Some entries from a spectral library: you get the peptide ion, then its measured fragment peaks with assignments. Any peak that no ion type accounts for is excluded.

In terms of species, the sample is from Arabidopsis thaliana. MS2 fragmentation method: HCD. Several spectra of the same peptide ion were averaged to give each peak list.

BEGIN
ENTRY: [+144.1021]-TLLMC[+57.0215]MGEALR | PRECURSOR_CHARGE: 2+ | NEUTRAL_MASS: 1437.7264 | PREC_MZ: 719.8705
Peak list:
- mass=104.052, height=9 "M immonium"
- mass=133.042, height=9 "C(cam) immonium"
- mass=145.108, height=67 "tag ion"
- mass=158.092, height=25 "y1-NH3"
- mass=175.118, height=82 "y1"
- mass=187.071, height=9 "int GE"
- mass=218.161, height=100 "a1"
- mass=246.156, height=91 "b1"
- mass=258.107, height=14 "int GEA"
- mass=271.175, height=8 "y2-NH3"
- mass=292.078, height=18 "int MC[+57.0215]"
- mass=318.111, height=6 "int MGE"
- mass=331.244, height=12 "a2"
- mass=341.229, height=8 "b2-H2O"
- mass=342.213, height=9 "y3-NH3"
- mass=349.098, height=11 "int C[+57.0215]MG"
- mass=359.240, height=93 "b2"
- mass=444.329, height=26 "a3"
- mass=472.324, height=39 "b3"
- mass=545.302, height=11 "y5"
- mass=603.360, height=8 "b4"
- mass=676.341, height=11 "y6"
- mass=836.371, height=21 "y7"
- mass=967.414, height=25 "y8"
- mass=1080.500, height=16 "b8"
- mass=1193.577, height=9 "y10"
END
Chance of being right: 0.99

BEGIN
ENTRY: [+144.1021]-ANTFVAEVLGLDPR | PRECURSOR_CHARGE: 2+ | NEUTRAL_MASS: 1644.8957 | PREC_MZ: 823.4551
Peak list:
- mass=145.109, height=9 "tag ion"
- mass=157.109, height=2 "y1-H2O"
- mass=158.092, height=6 "y1-NH3"
- mass=175.119, height=38 "y1"
- mass=188.151, height=5 "a1"
- mass=216.146, height=7 "b1"
- mass=254.161, height=5 "y2-H2O"
- mass=255.145, height=11 "y2-NH3"
- mass=272.172, height=100 "y2"
- mass=330.190, height=6 "b2"
- mass=403.242, height=3 "a3"
- mass=413.227, height=24 "b3-H2O"
- mass=431.237, height=6 "b3"
- mass=550.311, height=4 "a4"
- mass=560.294, height=5 "b4-H2O"
- mass=578.306, height=7 "b4"
- mass=677.370, height=5 "b5"
- mass=748.410, height=3 "b6"
END
Chance of being right: 0.99

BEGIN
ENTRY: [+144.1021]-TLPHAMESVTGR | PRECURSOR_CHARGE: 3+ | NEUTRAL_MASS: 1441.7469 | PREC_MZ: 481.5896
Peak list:
- mass=104.051, height=2 "M immonium"
- mass=110.069, height=100 "H immonium"
- mass=145.106, height=15 "tag ion"
- mass=158.089, height=11 "y1-NH3"
- mass=175.086, height=4 "int AM-CO"
- mass=175.115, height=17 "y1"
- mass=203.081, height=3 "int AM"
- mass=207.120, height=8 "int PH-CO"
- mass=209.098, height=2 "int HA"
- mass=215.109, height=5 "y2-NH3"
- mass=218.158, height=5 "a1"
- mass=232.136, height=4 "y2"
- mass=233.089, height=2 "int ME-CO"
- mass=235.114, height=8 "int PH"
- mass=246.152, height=8 "b1"
- mass=261.086, height=3 "int ME"
- mass=297.174, height=51 "b4++"
- mass=316.156, height=9 "y3-NH3"
- mass=330.103, height=3 "int MES-H2O"
- mass=332.692, height=10 "b5++"
- mass=348.116, height=2 "int MES"
- mass=359.234, height=34 "b2"
- mass=456.285, height=10 "b3"
- mass=519.278, height=15 "y5"
- mass=565.339, height=2 "a4"
- mass=593.343, height=3 "b4"
- mass=630.307, height=5 "y6-H2O"
- mass=648.317, height=12 "y6"
- mass=779.357, height=9 "y7"
- mass=850.388, height=8 "y8"
END
Chance of being right: 0.99

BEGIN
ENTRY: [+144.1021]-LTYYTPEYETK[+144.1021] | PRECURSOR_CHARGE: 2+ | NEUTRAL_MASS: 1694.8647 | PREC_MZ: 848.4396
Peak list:
- mass=136.075, height=24 "Y immonium"
- mass=145.109, height=100 "tag ion"
- mass=199.107, height=12 "int TP"
- mass=227.102, height=22 "int PE"
- mass=230.198, height=20 "a1"
- mass=237.123, height=13 "int TY-CO"
- mass=258.193, height=31 "b1"
- mass=265.118, height=11 "int TY"
- mass=291.214, height=50 "y1"
- mass=293.112, height=5 "int EY"
- mass=341.230, height=25 "b2-H2O"
- mass=359.241, height=27 "b2"
- mass=374.251, height=6 "y2-H2O"
- mass=390.165, height=8 "int PEY"
- mass=392.262, height=71 "y2"
- mass=494.308, height=28 "a3"
- mass=503.293, height=13 "y3-H2O"
- mass=504.292, height=14 "b3-H2O"
- mass=521.304, height=9 "y3"
- mass=522.303, height=23 "b3"
- mass=684.367, height=20 "y4"
- mass=910.461, height=19 "y6"
END
Chance of being right: 0.99